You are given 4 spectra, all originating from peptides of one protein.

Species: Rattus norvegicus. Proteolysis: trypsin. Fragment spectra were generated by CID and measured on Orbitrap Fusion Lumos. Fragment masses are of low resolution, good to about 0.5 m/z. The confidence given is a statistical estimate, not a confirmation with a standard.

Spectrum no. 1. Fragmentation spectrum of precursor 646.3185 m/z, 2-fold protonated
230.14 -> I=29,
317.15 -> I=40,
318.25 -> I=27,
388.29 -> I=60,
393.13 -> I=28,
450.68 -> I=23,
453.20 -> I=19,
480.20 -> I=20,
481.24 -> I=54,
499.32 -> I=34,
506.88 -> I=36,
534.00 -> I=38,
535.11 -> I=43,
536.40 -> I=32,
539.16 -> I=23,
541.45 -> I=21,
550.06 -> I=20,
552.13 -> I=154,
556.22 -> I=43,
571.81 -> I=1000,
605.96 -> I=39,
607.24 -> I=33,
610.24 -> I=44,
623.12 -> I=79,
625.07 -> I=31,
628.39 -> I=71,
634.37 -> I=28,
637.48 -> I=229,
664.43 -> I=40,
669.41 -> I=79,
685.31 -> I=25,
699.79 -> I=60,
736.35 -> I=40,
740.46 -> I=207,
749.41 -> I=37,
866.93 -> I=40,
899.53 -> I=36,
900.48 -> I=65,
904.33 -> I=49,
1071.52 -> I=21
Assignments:
552.13  y5
623.12  y6
736.35  y7
904.33  y9
388.29  b2
556.22  b4
669.41  b5
740.46  b6
900.48  b7
1071.52  b9
535.11  y5-NH3
637.48  precursor-H2O++
Proposed sequence: (tmt)-SAPALAC(cam)GNAM, probability 0.99

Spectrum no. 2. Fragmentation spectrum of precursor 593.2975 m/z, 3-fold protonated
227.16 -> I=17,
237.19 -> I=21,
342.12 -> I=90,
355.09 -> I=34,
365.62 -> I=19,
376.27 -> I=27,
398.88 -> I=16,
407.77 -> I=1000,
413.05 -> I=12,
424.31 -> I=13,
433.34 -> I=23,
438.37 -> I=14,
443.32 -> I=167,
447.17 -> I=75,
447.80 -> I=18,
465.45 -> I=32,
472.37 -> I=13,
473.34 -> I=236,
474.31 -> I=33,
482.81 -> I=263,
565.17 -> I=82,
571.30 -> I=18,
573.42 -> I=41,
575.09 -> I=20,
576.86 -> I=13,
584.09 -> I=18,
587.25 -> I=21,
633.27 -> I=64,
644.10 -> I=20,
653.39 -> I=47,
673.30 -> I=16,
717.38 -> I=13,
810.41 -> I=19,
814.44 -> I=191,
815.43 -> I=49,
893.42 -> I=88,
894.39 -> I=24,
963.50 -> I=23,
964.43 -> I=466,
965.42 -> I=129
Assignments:
376.27  y1
473.34  y2
237.19  y2++
814.44  y5
407.77  y5++
443.32  y6++
573.42  y8++
447.17  b2
633.27  b4
893.42  b6
964.43  b7
482.81  b7++
653.39  b10++
474.31  y2 isotope
815.43  y5 isotope
894.39  b6 isotope
965.42  b7 isotope
Proposed sequence: (tmt)-C(cam)GGEPYAPEDPK(tmt), probability 0.99

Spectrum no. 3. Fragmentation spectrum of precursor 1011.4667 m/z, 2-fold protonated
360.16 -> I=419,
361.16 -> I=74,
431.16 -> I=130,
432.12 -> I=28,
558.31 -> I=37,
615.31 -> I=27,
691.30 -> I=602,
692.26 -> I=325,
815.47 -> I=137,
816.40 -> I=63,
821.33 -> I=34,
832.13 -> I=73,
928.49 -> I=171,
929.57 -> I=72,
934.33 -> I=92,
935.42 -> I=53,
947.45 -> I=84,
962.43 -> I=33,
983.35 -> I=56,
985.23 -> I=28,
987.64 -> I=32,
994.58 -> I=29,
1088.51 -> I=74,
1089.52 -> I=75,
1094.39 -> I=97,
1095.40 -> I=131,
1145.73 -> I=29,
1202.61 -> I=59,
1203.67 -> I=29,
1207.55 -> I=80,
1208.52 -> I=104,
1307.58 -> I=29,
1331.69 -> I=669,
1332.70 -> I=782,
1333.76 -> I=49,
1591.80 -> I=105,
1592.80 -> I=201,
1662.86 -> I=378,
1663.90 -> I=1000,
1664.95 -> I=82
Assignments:
360.16  y3
431.16  y4
691.30  y6
934.33  y9
1094.39  y10
1207.55  y11
1663.90  y16
615.31  b4
815.47  b6
928.49  b7
1088.51  b8
1145.73  b9
1202.61  b10
1331.69  b11
1591.80  b13
1662.86  b14
361.16  y3 isotope
432.12  y4 isotope
692.26  y6 isotope
816.40  b6 isotope
929.57  b7 isotope
935.42  y9 isotope
1203.67  b10 isotope
1664.95  y16 isotope
Proposed sequence: (tmt)-EQGATVLC(cam)GGEPYAPED, probability 0.99

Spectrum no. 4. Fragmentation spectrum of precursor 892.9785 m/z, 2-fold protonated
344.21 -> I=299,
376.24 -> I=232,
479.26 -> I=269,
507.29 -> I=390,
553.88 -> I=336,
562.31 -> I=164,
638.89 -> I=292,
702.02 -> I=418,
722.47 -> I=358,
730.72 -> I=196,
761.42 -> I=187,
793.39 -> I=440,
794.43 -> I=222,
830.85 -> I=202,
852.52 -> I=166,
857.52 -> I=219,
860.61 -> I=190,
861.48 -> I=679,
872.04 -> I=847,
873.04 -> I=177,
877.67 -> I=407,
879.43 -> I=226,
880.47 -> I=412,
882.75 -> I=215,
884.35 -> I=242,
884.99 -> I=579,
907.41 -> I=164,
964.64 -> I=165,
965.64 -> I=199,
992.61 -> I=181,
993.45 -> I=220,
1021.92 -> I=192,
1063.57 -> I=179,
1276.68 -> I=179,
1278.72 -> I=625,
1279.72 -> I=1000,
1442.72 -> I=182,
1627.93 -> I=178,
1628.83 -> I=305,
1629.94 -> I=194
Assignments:
376.24  y1
562.31  y2
722.47  y3
793.39  y4
1278.72  y8
344.21  b1
507.29  b2
879.43  b5
992.61  b6
1063.57  b7
861.48  b5-H2O
479.26  a2
794.43  y4 isotope
Proposed sequence: (tmt)-NYPFQIAC(cam)WK(tmt), probability 0.99

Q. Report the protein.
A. 4-trimethylaminobutyraldehyde dehydrogenase (Aldh9a1, Q9JLJ3).

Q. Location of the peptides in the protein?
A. NYPFQIACWK (157-166), SAPALACGNAM (167-177), EQGATVLCGGEPYAPED (348-364), CGGEPYAPEDPK (355-366).

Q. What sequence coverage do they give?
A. 40 of 494 residues, which is 8%.